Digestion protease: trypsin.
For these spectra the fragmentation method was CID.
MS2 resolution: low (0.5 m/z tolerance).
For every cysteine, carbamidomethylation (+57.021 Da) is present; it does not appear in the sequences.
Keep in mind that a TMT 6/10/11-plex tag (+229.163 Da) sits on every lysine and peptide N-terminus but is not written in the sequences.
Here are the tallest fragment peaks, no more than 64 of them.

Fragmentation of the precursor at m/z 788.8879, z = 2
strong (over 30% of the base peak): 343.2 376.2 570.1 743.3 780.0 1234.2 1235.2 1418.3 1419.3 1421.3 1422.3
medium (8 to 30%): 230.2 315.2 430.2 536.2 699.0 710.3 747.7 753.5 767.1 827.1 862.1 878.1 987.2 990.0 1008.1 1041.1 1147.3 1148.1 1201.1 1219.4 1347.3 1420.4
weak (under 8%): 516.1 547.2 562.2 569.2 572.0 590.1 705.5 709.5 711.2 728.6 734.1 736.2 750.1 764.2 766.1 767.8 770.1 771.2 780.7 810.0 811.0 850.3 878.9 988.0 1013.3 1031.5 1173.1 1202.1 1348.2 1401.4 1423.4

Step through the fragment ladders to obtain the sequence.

Precursor m/z 788.8879 at 2+ works out to 1575.761 Da neutral mass.

For the y series, read from the C-terminus and start from water plus a proton (19.018):
y1 376.2: +357.2 = K(+229.16)
y2 536.2: +160.0 = C(+57.02)
y3 699.0: +162.8 = Y
y4 827.1: +128.1 = Q
y5 987.2: +160.1 = C(+57.02)
y6 1147.3: +160.1 = C(+57.02)
y7 1234.2: +86.9 = S
Last y -> MH+ (whole peptide): 342.6 = L/I with the terminal +229.16

b ladder from the N-terminus, baseline proton = 1.007:
b1 343.2: +342.2 = L/I with the terminal +229.16
b2 430.2: +87.0 = S
b3 590.1: +159.9 = C(+57.02)
b4 750.1: +160.0 = C(+57.02)
b5 878.1: +128.0 = Q
b6 1041.1: +163.0 = Y
b7 1201.1: +160.0 = C(+57.02)
MH+ - H2O - last b ion: 357.7 = K(+229.16)

The peptide comes out as ISCCQYCK, calculated mass 1575.761 Da. These steps cannot tell L from I.

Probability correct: 0.99
Identified fragments:
315.2	a1
343.2	b1
376.2	y1
430.2	b2
536.2	y2
562.2	a3
572.0	b3-H2O
590.1	b3
699.0	y3
750.1	b4
780.0	precursor-H2O(2+)
827.1	y4
878.1	b5
878.9	b5 M+1
987.2	y5
1013.3	a6
1041.1	b6
1147.3	y6
1148.1	y6 M+1
1201.1	b7
1202.1	b7 M+1
1234.2	y7
1235.2	y7 M+1